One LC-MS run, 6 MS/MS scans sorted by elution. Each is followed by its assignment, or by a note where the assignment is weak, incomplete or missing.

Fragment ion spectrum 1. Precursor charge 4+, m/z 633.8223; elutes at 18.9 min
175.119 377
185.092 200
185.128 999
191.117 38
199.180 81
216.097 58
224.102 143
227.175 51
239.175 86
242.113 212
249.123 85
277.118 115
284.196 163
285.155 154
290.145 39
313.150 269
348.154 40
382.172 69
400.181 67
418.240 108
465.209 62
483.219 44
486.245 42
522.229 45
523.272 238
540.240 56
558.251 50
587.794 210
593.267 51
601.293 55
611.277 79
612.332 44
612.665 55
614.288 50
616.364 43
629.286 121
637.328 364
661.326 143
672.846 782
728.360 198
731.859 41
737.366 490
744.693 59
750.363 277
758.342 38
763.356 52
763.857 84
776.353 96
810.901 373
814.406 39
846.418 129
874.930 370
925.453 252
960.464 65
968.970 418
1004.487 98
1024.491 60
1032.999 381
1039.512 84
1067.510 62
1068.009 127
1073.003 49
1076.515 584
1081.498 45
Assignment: ALVPSGASTGAFEAVELRDGDK[Carbamidomethyl]ER [55%]; ALVPSGASTGAFEAVELRDGD[Carbamidomethyl]KER [10%]; ALVPSGASTGAFEAVELRDGDKE[Carbamidomethyl]R [5%]
The peaks do not settle the modification site.
Peaks accounted for for the leading candidate:
  175.119 y1
  661.326 y5
  776.353 y6
  523.272 y8(2+)
  587.794 y9(2+)
  637.328 y10(2+)
  672.846 y11(2+)
  737.366 y12(2+)
  810.901 y13(2+)
  846.418 y14(2+)
  874.930 y15(2+)
  925.453 y16(2+)
  968.970 y17(2+)
  1004.487 y18(2+)
  1032.999 y19(2+)
  1076.515 y20(2+)
  750.363 y21(3+)
  185.128 b2
  284.196 b3
  758.342 y6-H2O
  728.360 y12-H2O(2+)
  960.464 y17-NH3(2+)
  1024.491 y19-NH3(2+)
  1067.510 y20-H2O(2+)
  1068.009 y20-NH3(2+)
  185.092 internal-PS
  216.097 internal-SGA
  224.102 internal-PSG-H2O
  242.113 internal-PSG
  249.123 internal-FE-CO
  277.118 internal-FE
  313.150 internal-PSGA
  348.154 internal-AFE
  400.181 internal-PSGAS

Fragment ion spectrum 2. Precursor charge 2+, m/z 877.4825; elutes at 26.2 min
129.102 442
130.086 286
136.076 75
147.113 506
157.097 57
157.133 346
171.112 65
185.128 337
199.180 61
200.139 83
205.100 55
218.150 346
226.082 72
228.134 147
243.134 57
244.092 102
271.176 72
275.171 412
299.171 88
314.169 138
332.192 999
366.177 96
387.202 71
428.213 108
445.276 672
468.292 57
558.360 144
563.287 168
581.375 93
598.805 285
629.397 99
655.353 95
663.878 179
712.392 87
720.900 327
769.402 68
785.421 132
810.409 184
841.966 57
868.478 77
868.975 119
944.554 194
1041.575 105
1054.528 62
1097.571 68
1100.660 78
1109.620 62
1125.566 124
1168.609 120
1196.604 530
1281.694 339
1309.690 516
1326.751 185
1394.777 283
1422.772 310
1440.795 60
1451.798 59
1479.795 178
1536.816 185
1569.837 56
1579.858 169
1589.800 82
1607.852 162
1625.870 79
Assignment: ALENPERPFAAILGGAK [75%]
Peaks accounted for:
  147.113 y1
  218.150 y2
  275.171 y3
  332.192 y4
  445.276 y5
  558.360 y6
  629.397 y7
  944.554 y10
  1100.660 y11
  1326.751 y13
  663.878 y13(2+)
  1440.795 y14
  720.900 y14(2+)
  1569.837 y15
  785.421 y15(2+)
  841.966 y16(2+)
  185.128 b2
  314.169 b3
  428.213 b4
  810.409 b7
  1054.528 b9
  1125.566 b10
  563.287 b10(2+)
  1196.604 b11
  598.805 b11(2+)
  1309.690 b12
  655.353 b12(2+)
  1422.772 b13
  1479.795 b14
  1536.816 b15
  1607.852 b16
  129.102 y1-H2O
  130.086 y1-NH3
  200.139 y2-H2O
  712.392 y14-NH3(2+)
  157.133 a2
  1097.571 a10
  1168.609 a11
  1281.694 a12
  1394.777 a13
  1451.798 a14
  1579.858 a16
  868.478 prec-H2O(2+)
  868.975 prec-NH3(2+)
  171.112 internal-LG
  226.082 internal-EN-H2O
  228.134 internal-LGG
  243.134 internal-LE
  244.092 internal-EN
  299.171 internal-LGGA
  387.202 internal-PFAA

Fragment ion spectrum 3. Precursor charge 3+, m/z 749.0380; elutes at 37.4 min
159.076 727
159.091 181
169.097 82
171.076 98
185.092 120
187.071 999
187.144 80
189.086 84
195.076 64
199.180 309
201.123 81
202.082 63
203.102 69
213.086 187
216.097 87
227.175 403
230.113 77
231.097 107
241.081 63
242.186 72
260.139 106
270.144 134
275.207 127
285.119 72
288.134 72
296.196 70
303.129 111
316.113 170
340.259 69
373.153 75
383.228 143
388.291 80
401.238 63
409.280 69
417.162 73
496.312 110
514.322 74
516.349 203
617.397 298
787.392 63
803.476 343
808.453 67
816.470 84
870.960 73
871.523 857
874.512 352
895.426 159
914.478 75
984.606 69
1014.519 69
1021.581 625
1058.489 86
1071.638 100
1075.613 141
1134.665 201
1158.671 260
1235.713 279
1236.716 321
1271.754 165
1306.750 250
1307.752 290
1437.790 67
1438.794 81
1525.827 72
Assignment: GEETSTN[Deamidated]SMATIFAWTGALKK as its M+1 isotope [70%]; GEETSTNSMATIFAWTGALKK as its M+2 isotope [20%]
A deamidated peptide is hard to tell from a heavier isotope of the unmodified one.
Peaks accounted for for the leading candidate:
  275.207 y2
  388.291 y3
  516.349 y5
  617.397 y6
  803.476 y7
  874.512 y8
  1021.581 y9
  1134.665 y10
  1235.713 y11
  1306.750 y12
  1437.790 y13
  187.071 b2
  316.113 b3
  417.162 b4
  159.076 a2
  171.076 internal-TS-H2O
  189.086 internal-TS
  203.102 internal-ET-CO
  213.086 internal-ET-H2O
  230.113 internal-TGA
  231.097 internal-ET
  242.186 internal-LK
  260.139 internal-WT-CO
  288.134 internal-WT
  159.091 imm W
  1236.716 y11 iso1
  1307.752 y12 iso1
  1438.794 y13 iso1

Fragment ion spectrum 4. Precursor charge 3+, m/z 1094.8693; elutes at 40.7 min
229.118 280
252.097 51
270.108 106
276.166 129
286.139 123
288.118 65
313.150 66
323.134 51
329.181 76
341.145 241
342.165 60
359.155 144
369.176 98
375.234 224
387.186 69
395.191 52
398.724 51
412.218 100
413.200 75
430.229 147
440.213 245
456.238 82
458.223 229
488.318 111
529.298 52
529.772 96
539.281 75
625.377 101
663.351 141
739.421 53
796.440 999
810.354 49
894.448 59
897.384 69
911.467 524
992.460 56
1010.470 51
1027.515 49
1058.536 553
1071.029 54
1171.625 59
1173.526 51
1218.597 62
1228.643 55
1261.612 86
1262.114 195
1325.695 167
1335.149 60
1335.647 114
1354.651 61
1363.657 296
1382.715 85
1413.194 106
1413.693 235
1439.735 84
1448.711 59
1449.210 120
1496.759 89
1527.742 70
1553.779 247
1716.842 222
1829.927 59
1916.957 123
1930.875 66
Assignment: VEGTAVGFSFFSHSIYGGGGPGIFN[Deamidated]GNHIVTR [99%]
Peaks accounted for:
  276.166 y2
  375.234 y3
  488.318 y4
  625.377 y5
  739.421 y6
  796.440 y7
  398.724 y7(2+)
  911.467 y8
  456.238 y8(2+)
  1058.536 y9
  529.772 y9(2+)
  1171.625 y10
  1228.643 y11
  1325.695 y12
  663.351 y12(2+)
  1382.715 y13
  1439.735 y14
  1496.759 y15
  1553.779 y16
  1716.842 y17
  1829.927 y18
  1916.957 y19
  1027.515 y20(2+)
  1071.029 y21(2+)
  1261.612 y24(2+)
  1335.149 y25(2+)
  1363.657 y26(2+)
  1413.194 y27(2+)
  1448.711 y28(2+)
  1527.742 y30(2+)
  229.118 b2
  286.139 b3
  387.186 b4
  458.223 b5
  894.448 y8-NH3
  1354.651 y26-H2O(2+)
  369.176 b4-H2O
  440.213 b5-H2O
  539.281 b6-H2O
  430.229 a5
  270.108 internal-EGT-H2O
  288.118 internal-EGT
  329.181 internal-GTAV
  359.155 internal-EGTA
  1262.114 y24(2+) iso1
  1335.647 y25(2+) iso1
  1413.693 y27(2+) iso1
  1449.210 y28(2+) iso1

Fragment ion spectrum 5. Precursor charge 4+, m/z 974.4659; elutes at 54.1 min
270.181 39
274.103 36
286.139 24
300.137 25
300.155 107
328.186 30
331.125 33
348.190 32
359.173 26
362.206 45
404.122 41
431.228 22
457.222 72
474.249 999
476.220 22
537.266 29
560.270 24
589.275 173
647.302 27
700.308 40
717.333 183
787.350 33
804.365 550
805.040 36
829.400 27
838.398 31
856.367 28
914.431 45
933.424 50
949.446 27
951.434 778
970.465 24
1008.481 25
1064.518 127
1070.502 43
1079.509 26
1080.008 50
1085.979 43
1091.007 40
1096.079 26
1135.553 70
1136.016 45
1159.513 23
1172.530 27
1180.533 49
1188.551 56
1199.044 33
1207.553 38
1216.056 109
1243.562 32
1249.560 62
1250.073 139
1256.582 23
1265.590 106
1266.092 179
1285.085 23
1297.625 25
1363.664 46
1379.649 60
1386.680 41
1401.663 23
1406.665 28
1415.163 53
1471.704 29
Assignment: LFTSESVTEGHPDKIC[Carbamidomethyl]DQISDAVLDAIFSQDPMAR as its M+2 isotope [90%]
Peaks accounted for:
  474.249 y4
  589.275 y5
  717.333 y6
  359.173 y6(2+)
  804.365 y7
  951.434 y8
  476.220 y8(2+)
  1064.518 y9
  1135.553 y10
  1363.664 y12
  362.206 b3
  1188.551 b11
  1079.509 b19(2+)
  1180.533 b21(2+)
  1216.056 b22(2+)
  1265.590 b23(2+)
  1379.649 b25(2+)
  1415.163 b26(2+)
  1471.704 b27(2+)
  457.222 y4-NH3
  286.139 y5-H2O(2+)
  700.308 y6-NH3
  933.424 y8-H2O
  431.228 b4-H2O
  560.270 b5-H2O
  647.302 b6-H2O
  1070.502 b19-H2O(2+)
  1207.553 b22-NH3(2+)
  1256.582 b23-H2O(2+)
  274.103 internal-SDA
  300.137 internal-PMA
  300.155 internal-LDA
  328.186 internal-VLD
  331.125 internal-SQD
  348.190 internal-IFS
  404.122 internal-C[Carbamidomethyl]DQ
  1080.008 b19(2+) iso1
  1266.092 b23(2+) iso1

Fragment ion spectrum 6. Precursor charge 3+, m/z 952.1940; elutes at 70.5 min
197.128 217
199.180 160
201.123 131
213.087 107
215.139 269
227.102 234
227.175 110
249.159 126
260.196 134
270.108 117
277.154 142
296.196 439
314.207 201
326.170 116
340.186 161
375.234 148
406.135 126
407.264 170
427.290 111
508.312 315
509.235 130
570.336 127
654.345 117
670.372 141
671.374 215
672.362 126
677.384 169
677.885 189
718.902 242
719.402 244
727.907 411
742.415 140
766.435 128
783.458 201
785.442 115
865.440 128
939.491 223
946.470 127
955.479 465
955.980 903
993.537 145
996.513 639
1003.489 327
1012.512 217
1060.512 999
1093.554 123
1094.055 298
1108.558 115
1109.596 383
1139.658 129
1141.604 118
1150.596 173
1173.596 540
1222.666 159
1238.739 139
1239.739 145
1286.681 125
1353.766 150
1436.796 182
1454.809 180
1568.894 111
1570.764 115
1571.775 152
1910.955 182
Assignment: ITVIENLLDKVDTLIIGGGM[Oxidation]AYTFLK as its M+1 isotope [99%]
Peaks accounted for:
  260.196 y2
  407.264 y3
  508.312 y4
  671.374 y5
  742.415 y6
  946.470 y8
  1003.489 y9
  1060.512 y10
  1173.596 y11
  1286.681 y12
  215.139 b2
  314.207 b3
  427.290 b4
  670.372 b6
  783.458 b7
  1139.658 b10
  570.336 b10(2+)
  1238.739 b11
  1353.766 b12
  677.384 b12(2+)
  1454.809 b13
  727.907 b13(2+)
  654.345 y5-NH3
  939.491 y9-CH4SO
  996.513 y10-CH4SO
  1109.596 y11-CH4SO
  197.128 b2-H2O
  296.196 b3-H2O
  766.435 b7-NH3
  1436.796 b13-H2O
  718.902 b13-H2O(2+)
  199.180 internal-LL-CO
  201.123 internal-TV
  227.175 internal-LL
  677.885 b12(2+) iso1
  719.402 b13-H2O(2+) iso1
  1239.739 b11 iso1

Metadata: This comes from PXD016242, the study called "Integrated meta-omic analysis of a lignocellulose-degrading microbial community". Conditions of this sample: organism: SEM1b microbial consortium (Ruminiclostridium thermocellum, Coprothermobacter proteolyticus, Methanothermobacter thermautotrophicus and others); material: cells from culture; medium: spruce cellulose medium; time: 18 h. Digestion was done with trypsin. Measured on Q Exactive (HCD).